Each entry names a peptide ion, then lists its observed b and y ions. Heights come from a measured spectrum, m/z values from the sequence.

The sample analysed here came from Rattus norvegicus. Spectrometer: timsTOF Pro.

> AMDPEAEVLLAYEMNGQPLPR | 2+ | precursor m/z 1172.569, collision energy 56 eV
mz[667.3886]=100[y(6)]  mz[318.1118]=70[b(3)]  mz[482.3085]=65[y(4)]  mz[1388.6991]=58[y(12)]  mz[843.3553]=56[b(8)]  mz[1069.5234]=45[b(10)]  mz[956.4393]=43[b(9)]  mz[1140.5605]=40[b(11)]  mz[615.2443]=28[b(6)]  mz[415.1646]=18[b(4)]

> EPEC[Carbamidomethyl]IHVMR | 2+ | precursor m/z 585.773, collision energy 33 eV
mz[542.2867]=100[y(4)]  mz[405.2278]=67[y(3)]  mz[655.3708]=50[y(5)]  mz[944.4441]=42[y(7)]  mz[815.4015]=38[y(6)]  mz[306.1594]=31[y(2)]  mz[227.1026]=27[b(2)]  mz[865.3873]=20[b(7)]  mz[356.1452]=19[b(3)]  mz[516.1759]=15[b(4)]
mz[1041.4968]=9[y(8)]  mz[996.4277]=3[b(8)]

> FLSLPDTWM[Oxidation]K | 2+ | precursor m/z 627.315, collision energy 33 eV
mz[906.4390]=100[y(7)]  mz[348.1918]=85[b(3)]  mz[696.3021]=64[y(5)]  mz[993.4710]=60[y(8)]  mz[793.3549]=55[y(6)]  mz[1106.5551]=48[y(9)]

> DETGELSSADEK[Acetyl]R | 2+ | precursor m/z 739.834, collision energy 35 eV
mz[747.3632]=100[y(6)]  mz[532.1885]=61[b(5)]  mz[645.2726]=61[b(6)]  mz[660.3311]=53[y(5)]  mz[834.3952]=52[y(7)]  mz[474.2671]=52[y(3)]  mz[732.3046]=52[b(7)]  mz[403.1460]=50[b(4)]  mz[589.2940]=43[y(4)]  mz[346.1245]=43[b(3)]
mz[1234.5909]=37[y(11)]  mz[1134.4434]=34[b(11)]  mz[819.3367]=23[b(8)]  mz[947.4792]=20[y(8)]  mz[1076.5219]=19[y(9)]  mz[1133.5433]=19[y(10)]  mz[890.3738]=16[b(9)]

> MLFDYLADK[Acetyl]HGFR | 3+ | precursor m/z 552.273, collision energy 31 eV
mz[705.8437]=100[y(11)^2+]  mz[872.4373]=68[y(7)]  mz[686.3733]=64[y(5)]  mz[762.3857]=50[y(12)^2+]  mz[574.7960]=41[y(9)^2+]  mz[632.3094]=33[y(10)^2+]  mz[436.7223]=33[y(7)^2+]  mz[516.2678]=31[y(4)]  mz[801.4002]=30[y(6)]  mz[379.2088]=27[y(3)]
mz[245.1318]=24[b(2)]  mz[985.5214]=22[y(8)]  mz[493.2643]=20[y(8)^2+]  mz[670.2905]=14[b(5)]  mz[507.2272]=11[b(4)]  mz[1263.6117]=9[y(10)]  mz[1148.5847]=9[y(9)]

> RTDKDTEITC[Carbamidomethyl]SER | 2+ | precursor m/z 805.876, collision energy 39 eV
mz[373.1830]=100[b(3)]  mz[765.3560]=69[y(6)]  mz[846.3952]=65[b(7)]  mz[616.3049]=57[b(5)]  mz[501.2780]=49[b(4)]  mz[1220.5576]=45[b(10)]  mz[1238.5681]=30[y(10)]  mz[551.2242]=28[y(4)]  mz[652.2719]=21[y(5)]  mz[995.4462]=19[y(8)]
mz[1353.5951]=9[y(11)]

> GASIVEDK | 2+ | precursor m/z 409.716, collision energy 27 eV
mz[490.2508]=100[y(4)]  mz[690.3668]=65[y(6)]  mz[262.1397]=30[y(2)]  mz[603.3348]=29[y(5)]  mz[391.1823]=24[y(3)]  mz[216.0979]=23[b(3)]  mz[428.2504]=18[b(5)]  mz[557.2930]=15[b(6)]

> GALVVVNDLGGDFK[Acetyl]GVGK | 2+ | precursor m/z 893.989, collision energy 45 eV
mz[242.1499]=100[b(3)]  mz[906.4680]=50[y(9)]  mz[539.3552]=47[b(6)]  mz[440.2867]=39[b(5)]  mz[1427.7529]=39[b(14)]  mz[341.2183]=35[b(4)]  mz[360.2242]=30[y(4)]  mz[768.4250]=29[b(8)]  mz[677.3981]=29[y(6)]  mz[1019.5520]=29[y(10)]
mz[849.4465]=28[y(8)]  mz[1583.8428]=27[b(16)]  mz[938.5306]=25[b(10)]  mz[1134.5790]=25[y(11)]  mz[1446.7587]=21[y(14)]  mz[881.5091]=19[b(9)]  mz[1347.6903]=18[y(13)]  mz[653.3981]=17[b(7)]  mz[1545.8271]=13[y(15)]  mz[792.4250]=12[y(7)]
mz[530.3297]=4[y(5)]  mz[1248.6219]=4[y(12)]